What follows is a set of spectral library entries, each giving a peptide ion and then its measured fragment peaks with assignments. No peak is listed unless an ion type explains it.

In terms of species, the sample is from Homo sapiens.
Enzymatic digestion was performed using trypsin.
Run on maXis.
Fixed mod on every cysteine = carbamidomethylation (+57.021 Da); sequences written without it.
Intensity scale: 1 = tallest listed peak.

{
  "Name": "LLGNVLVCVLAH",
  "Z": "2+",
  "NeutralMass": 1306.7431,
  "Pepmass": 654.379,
  "MZ": [340.200,373.190,497.302,599.299,698.370,811.458,910.523,1024.558,1064.552,1081.582],
  "rel_int": [0.131,0.146,0.110,1.000,0.533,0.325,0.127,0.190,0.085,0.794],
  "annotation": ["y3","internal-LVC","b5","y5","y6","y7","y8","y9","y10-NH3","y10"]
}
ID confidence: 0.99